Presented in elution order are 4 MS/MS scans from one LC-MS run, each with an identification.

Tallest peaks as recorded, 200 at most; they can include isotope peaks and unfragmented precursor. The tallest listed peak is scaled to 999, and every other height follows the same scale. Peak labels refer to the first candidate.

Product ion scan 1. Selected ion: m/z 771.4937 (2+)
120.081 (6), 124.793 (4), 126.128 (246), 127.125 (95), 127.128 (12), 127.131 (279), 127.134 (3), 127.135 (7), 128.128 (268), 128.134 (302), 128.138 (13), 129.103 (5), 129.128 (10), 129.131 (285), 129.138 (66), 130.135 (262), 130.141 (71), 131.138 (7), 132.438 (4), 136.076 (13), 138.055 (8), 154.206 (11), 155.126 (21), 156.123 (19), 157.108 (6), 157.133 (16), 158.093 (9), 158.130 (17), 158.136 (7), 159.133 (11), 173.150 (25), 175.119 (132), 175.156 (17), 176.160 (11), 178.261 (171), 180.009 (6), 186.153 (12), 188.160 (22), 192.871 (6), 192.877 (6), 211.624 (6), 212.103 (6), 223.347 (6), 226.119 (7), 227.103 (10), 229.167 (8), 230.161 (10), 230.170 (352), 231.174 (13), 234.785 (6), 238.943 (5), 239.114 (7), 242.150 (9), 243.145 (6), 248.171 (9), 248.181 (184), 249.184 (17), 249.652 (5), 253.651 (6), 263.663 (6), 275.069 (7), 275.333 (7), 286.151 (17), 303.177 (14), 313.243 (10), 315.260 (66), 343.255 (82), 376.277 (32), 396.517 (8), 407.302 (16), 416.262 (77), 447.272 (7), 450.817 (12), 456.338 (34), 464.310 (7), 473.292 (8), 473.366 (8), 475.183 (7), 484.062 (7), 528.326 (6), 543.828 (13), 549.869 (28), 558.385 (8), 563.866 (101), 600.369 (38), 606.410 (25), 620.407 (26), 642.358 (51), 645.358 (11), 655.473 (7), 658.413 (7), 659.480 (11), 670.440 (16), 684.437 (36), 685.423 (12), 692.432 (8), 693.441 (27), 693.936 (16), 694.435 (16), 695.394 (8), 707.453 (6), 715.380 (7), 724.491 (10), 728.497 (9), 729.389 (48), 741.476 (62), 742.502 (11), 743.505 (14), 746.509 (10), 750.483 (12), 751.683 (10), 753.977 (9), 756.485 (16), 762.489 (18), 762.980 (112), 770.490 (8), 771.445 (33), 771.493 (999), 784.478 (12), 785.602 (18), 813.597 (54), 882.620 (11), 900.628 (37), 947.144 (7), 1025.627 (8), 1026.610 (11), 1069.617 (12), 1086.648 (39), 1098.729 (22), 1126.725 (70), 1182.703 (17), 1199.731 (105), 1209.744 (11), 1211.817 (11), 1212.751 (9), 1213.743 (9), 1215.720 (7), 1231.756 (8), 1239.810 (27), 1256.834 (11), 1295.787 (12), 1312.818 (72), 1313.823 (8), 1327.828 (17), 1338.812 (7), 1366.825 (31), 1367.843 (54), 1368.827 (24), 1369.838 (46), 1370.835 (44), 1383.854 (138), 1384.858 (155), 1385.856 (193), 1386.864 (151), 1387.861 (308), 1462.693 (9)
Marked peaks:
precursor++ 771.493
whole tag 230.170
reporter ion 128.134
reporter ion 129.131
reporter ion 127.131
reporter ion 128.128
reporter ion 130.135
reporter ion 126.128
y(1) 175.119
precursor-NH3++ 762.980
y(8) 1199.731
b(6)++ 563.866
reporter ion 127.125
b(1) 343.255
y(3) 416.262
reporter ion 130.141
b(6) 1126.725
a(1) 315.260
reporter ion 129.138
b(3) 813.597
y(5) 642.358
y(6) 729.389
y(7) 1086.648
y(8)++ 600.369
b(4) 900.628
b(8)++ 684.437
b(2) 456.338
b(7) 1239.810
b(7)++ 620.407
a(6) 1098.729
precursor-H2O++ 762.489
a(3) 785.602
y(8)-NH3 1182.703
y(2)-NH3 286.151
y(2) 303.177
reporter ion 128.138
y(7)++ 543.828
whole tag 13C 231.174
b(4)++ 450.817
reporter ion 127.128
y(7)-NH3 1069.617
b(4)-H2O 882.620
a(7) 1211.817
reporter ion 129.128
y(1)-NH3 158.093
int LK[TMT6plex]S 558.385
reporter ion 131.138
reporter ion 127.135
y(1)-H2O 157.108
reporter ion 127.134
ID: [TMT6plex]-ILK[TMT6plex]SPEIQR
Estimated probability: 0.99
Could also be: none in contention

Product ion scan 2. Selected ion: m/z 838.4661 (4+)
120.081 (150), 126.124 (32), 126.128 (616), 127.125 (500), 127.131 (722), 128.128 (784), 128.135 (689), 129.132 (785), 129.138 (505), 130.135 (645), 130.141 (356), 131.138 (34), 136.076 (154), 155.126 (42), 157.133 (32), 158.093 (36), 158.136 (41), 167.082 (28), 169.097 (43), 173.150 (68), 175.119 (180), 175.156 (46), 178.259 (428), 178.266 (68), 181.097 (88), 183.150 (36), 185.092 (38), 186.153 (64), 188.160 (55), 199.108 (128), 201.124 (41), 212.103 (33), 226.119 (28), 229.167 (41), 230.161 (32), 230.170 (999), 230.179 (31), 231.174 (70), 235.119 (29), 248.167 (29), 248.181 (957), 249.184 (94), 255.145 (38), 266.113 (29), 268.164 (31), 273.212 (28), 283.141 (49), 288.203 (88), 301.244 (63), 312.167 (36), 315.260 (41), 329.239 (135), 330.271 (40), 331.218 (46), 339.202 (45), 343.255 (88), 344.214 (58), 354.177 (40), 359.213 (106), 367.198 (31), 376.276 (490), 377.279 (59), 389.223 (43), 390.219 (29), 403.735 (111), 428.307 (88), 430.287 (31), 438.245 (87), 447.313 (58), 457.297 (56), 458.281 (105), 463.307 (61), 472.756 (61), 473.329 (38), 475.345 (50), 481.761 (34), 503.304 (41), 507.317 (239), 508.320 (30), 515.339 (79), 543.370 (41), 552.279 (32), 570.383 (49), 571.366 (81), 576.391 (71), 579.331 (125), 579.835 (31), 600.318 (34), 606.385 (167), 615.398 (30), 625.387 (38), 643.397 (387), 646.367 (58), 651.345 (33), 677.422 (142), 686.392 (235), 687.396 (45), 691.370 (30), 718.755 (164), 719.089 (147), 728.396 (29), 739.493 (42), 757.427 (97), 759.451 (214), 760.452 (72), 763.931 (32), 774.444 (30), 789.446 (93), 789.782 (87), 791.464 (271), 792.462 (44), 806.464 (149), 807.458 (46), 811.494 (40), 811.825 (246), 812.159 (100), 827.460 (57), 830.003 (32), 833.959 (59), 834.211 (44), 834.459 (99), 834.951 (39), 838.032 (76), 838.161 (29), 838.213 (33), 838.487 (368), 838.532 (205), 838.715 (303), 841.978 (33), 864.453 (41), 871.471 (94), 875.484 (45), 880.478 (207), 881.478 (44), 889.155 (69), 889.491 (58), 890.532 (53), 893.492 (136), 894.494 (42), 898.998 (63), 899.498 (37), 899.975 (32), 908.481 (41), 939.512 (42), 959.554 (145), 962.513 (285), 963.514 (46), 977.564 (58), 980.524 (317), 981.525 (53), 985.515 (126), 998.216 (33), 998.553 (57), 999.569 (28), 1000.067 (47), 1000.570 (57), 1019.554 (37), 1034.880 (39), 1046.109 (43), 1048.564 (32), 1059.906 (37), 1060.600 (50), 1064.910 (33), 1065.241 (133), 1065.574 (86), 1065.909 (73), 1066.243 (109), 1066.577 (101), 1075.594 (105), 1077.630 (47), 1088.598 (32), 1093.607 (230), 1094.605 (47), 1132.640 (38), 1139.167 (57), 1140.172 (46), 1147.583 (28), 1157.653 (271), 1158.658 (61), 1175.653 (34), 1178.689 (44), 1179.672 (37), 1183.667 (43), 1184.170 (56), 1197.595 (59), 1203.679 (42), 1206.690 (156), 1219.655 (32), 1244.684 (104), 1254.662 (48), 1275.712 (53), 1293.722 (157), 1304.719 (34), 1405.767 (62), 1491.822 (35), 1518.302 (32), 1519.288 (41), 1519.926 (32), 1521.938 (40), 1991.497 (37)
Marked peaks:
whole tag 230.170
reporter ion 129.132
reporter ion 128.128
reporter ion 127.131
reporter ion 128.135
reporter ion 130.135
reporter ion 126.128
reporter ion 129.138
reporter ion 127.125
reporter ion 130.141
b(4) 686.392
y(8) 880.478
y(1) 175.119
y(17)+++ 718.755
Imm-F 120.081
y(17)+++ 13C 719.089
b(7) 985.515
b(1) 359.213
b(2) 458.281
precursor-NH3++++ 13C 834.459
b(5) 757.427
b(6) 871.471
y(19)+++ 789.446
y(19)+++ 13C 789.782
b(3) 571.366
whole tag 13C 231.174
y(22)+++ 889.155
y(16)++ 898.998
y(13)-NH3 1405.767
precursor-H2O++++ 833.959
b(9) 1197.595
y(6) 646.367
y(22)+++ 13C 889.491
y(25)+++ 13C 998.553
y(20)+++ 827.460
y(19)++ 13C 1184.170
b(19)-H2O++ 1275.712
y(17)++ 1077.630
a(1) 331.218
b(4) 13C 687.396
y(8) 13C 881.478
precursor-NH3++++ 834.211
y(19)++ 1183.667
y(11)-NH3 1203.679
a(3) 543.370
b(12)++ 908.481
y(2)-NH3 255.145
y(10)-NH3 1132.640
y(9)-NH3 1019.554
y(16)++ 13C 899.498
y(3)-NH3 312.167
y(1)-NH3 158.093
y(12)-NH3 1304.719
reporter ion 131.138
y(25)+++ 998.216
y(15)++ 841.978
reporter ion 126.124
b(12)-NH3++ 899.975
a(2) 430.287
ID: [TMT6plex]-EVLDANNPDK[TMT6plex]NFLTTAIRPHGIFGPR
Estimated probability: 0.99
Could also be: none in contention

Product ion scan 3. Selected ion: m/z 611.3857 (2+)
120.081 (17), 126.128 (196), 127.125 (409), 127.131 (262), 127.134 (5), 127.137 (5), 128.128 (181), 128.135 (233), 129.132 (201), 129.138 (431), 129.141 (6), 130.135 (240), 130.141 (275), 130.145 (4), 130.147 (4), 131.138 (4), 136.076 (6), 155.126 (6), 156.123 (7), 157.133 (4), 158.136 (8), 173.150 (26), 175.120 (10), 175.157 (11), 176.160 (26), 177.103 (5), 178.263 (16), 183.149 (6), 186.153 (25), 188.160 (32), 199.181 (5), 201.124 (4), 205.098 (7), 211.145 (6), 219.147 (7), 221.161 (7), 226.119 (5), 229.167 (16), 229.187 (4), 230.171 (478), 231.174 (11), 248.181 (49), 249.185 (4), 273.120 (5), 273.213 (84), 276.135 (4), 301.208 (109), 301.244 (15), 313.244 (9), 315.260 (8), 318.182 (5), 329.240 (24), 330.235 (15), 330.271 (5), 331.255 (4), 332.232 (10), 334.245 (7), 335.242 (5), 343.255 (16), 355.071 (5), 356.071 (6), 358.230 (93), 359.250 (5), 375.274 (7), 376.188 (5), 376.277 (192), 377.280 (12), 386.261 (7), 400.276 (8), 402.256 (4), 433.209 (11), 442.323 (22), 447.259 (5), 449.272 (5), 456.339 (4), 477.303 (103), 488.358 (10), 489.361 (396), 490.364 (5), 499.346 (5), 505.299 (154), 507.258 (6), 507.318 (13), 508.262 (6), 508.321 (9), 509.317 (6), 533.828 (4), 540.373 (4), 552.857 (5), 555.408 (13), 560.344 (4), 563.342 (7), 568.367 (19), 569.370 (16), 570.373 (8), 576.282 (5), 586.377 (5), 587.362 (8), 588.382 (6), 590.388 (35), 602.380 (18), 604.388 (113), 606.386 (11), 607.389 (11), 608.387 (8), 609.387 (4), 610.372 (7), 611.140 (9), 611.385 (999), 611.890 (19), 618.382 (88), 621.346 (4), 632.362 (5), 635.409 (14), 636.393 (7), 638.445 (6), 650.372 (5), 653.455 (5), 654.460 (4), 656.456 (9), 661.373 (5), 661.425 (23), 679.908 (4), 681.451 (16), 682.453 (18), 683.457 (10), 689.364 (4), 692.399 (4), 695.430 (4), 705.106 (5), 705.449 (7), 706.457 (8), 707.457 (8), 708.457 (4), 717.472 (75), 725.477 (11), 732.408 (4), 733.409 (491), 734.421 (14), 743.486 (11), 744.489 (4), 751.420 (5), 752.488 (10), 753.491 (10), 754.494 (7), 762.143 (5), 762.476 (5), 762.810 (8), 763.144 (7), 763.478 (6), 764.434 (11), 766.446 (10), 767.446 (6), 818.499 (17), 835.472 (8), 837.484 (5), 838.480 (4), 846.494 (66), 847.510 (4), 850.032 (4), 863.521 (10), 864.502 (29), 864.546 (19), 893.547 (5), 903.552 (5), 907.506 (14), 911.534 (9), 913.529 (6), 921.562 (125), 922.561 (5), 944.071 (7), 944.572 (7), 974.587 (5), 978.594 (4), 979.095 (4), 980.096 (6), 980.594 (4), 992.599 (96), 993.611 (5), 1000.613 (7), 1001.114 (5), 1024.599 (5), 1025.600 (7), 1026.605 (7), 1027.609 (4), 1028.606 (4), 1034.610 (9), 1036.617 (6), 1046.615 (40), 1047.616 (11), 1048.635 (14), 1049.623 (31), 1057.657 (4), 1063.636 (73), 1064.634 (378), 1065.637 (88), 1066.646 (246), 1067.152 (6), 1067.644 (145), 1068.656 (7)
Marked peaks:
precursor++ 611.385
b(5) 733.409
whole tag 230.171
reporter ion 129.138
reporter ion 127.125
y(2) 489.361
reporter ion 130.141
reporter ion 127.131
reporter ion 130.135
reporter ion 128.135
reporter ion 129.132
reporter ion 126.128
y(1) 376.277
reporter ion 128.128
b(3) 505.299
y(6) 921.562
y(3) 604.388
b(1) 301.208
a(3) 477.303
b(2) 358.230
b(4) 618.382
a(1) 273.213
y(4) 717.472
b(6) 846.494
a(4) 590.388
y(5) 864.546
precursor++ 13C 611.890
precursor-H2O++ 602.380
Imm-F 120.081
a(6) 818.499
a(2) 330.235
y(1) 13C 377.280
int GFLD 433.209
whole tag 13C 231.174
y(3)-NH3 587.362
int GF 205.098
reporter ion 129.141
y(2) 13C 490.364
int GF-CO 177.103
int GFL 318.182
reporter ion 127.134
y(6)-H2O 903.552
y(6) 13C 922.561
y(1)-NH3 359.250
int FLD 376.188
y(3)-H2O 586.377
reporter ion 127.137
reporter ion 131.138
y(5)-NH3 847.510
reporter ion 130.147
reporter ion 130.145
ID: [TMT6plex]-AGFLDLK[TMT6plex]
Estimated probability: 0.99
Could also be: none in contention
Looks chimeric with: [TMT6plex]-LGPALATGNVVVMK[TMT6plex] [z=3] - b(2) 400.276, y(2) 507.318, b(4) 568.367, y(3) 606.386, b(5) 681.451, b(6) 752.488, b(9) 1024.599

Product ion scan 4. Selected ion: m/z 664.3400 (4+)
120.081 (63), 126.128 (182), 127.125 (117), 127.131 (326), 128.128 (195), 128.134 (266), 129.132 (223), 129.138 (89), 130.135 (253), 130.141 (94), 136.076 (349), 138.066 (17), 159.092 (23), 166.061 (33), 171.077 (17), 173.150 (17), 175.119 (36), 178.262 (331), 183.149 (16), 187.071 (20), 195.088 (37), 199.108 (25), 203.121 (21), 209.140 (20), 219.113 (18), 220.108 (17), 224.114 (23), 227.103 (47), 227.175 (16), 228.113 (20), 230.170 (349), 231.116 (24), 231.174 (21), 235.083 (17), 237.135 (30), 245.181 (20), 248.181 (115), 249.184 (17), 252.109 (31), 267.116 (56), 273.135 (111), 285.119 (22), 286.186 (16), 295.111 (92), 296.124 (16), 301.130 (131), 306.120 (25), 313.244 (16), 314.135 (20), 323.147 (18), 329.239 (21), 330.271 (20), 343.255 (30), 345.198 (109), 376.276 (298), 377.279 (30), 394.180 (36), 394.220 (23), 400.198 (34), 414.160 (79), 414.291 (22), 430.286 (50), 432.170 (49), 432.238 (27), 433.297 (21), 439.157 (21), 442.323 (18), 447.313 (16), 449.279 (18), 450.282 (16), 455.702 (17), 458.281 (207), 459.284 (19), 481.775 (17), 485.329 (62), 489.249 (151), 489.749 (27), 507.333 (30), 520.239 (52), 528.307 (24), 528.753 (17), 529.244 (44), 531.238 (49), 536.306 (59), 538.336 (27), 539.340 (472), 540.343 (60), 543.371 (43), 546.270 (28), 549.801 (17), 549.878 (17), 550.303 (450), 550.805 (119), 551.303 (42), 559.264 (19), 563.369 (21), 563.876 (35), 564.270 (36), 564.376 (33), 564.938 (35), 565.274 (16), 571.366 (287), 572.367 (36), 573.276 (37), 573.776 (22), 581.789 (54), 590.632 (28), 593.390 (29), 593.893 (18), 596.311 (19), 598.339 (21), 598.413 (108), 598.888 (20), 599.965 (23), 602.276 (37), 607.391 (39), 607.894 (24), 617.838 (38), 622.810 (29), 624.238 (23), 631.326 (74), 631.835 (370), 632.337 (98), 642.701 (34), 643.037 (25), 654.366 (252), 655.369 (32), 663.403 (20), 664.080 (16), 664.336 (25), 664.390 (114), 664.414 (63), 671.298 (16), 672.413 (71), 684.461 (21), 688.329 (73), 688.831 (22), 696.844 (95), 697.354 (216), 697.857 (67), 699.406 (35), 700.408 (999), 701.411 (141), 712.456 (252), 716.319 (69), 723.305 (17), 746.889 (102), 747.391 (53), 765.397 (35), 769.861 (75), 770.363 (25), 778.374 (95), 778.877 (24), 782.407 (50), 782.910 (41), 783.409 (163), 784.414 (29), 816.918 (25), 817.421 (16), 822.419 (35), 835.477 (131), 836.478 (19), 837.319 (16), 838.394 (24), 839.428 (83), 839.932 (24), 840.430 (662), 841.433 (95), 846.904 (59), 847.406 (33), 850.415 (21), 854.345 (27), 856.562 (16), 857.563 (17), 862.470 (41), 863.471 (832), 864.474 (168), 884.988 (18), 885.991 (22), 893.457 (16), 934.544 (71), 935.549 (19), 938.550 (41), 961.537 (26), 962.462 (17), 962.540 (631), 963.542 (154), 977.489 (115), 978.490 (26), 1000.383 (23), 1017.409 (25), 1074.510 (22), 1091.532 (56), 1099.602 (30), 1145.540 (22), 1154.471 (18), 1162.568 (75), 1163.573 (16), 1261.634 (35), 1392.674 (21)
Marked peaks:
b(4) 700.408
b(5) 863.471
y(5) 840.430
b(6) 962.540
y(2) 539.340
b(7)++ 550.303
b(8)++ 631.835
whole tag 230.170
Imm-Y 136.076
reporter ion 127.131
y(1) 376.276
b(3) 571.366
reporter ion 128.134
reporter ion 130.135
y(3) 654.366
reporter ion 129.132
b(9)++ 697.354
b(2) 458.281
reporter ion 128.128
reporter ion 126.128
b(5) 13C 864.474
y(4) 783.409
b(6) 13C 963.542
y(6)++ 489.249
b(4) 13C 701.411
int HY 301.130
a(5) 835.477
b(7)++ 13C 550.805
reporter ion 127.125
y(6) 977.489
int HY-CO 273.135
b(1) 345.198
b(10)++ 746.889
b(8)++ 13C 632.337
y(5) 13C 841.433
y(11)++ 778.374
y(10)++ 696.844
reporter ion 130.141
int YM 295.111
reporter ion 129.138
b(12)++ 839.428
y(11)-NH3++ 769.861
y(8) 1162.568
y(9)++ 631.326
y(10)-NH3++ 688.329
a(6) 934.544
a(4) 672.413
b(9)++ 13C 697.857
y(2) 13C 540.343
y(12)++ 846.904
y(7) 1091.532
int YM-CO 267.116
y(8)++ 581.789
b(10)++ 13C 747.391
a(2) 430.286
b(11)++ 782.407
int HYM 432.170
int VHYM 531.238
int EYVH 529.244
a(3) 543.371
b(7)++ 13C2 551.303
b(11)++ 13C 782.910
int HG 195.088
y(8)-NH3++ 573.276
int YMV 394.180
b(3) 13C 572.367
y(12)+++ 564.938
y(9) 1261.634
y(4)-H2O 765.397
y(5)-H2O 822.419
int YVH 400.198
y(12)++ 13C 847.406
y(3) 13C 655.369
int NH 252.109
int VH 237.135
y(1) 13C 377.279
b(7) 1099.602
y(9)-NH3++ 622.810
y(4) 13C 784.414
y(7)++ 546.270
y(6)++ 13C 489.749
y(6) 13C 978.490
precursor++++ 664.336
y(11)-NH3++ 13C 770.363
y(12)-NH3++ 838.394
b(12)++ 13C 839.932
int MV 231.116
y(11)++ 13C 778.877
int NH-CO 224.114
y(7)-NH3 1074.510
y(8)-NH3 1145.540
y(10)-NH3++ 13C 688.831
y(8)-NH3++ 13C 573.776
int MV-CO 203.121
int HGED 439.157
y(10) 1392.674
whole tag 13C 231.174
int VH-CO 209.140
int GE 187.071
a(6) 13C 935.549
b(2) 13C 459.284
a(5) 13C 836.478
int ANH 323.147
y(8) 13C 1163.573
y(12)+++ 13C 565.274
int LI 227.175
ID: [TMT6plex]-DLIEYVHYMVANHGEDYK[TMT6plex]
Estimated probability: 0.99
Could also be: none in contention
Taxon: Cricetulus griseus

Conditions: The sample is from Cricetulus griseus. Sample details: tmt channels: CHO-K1-IgG cells, CHL-YN-IgG cells, lung tissue (triplicates); fraction: 24. The proteins underwent trypsin digestion. How were the spectra acquired? On Orbitrap Fusion Lumos, using HCD.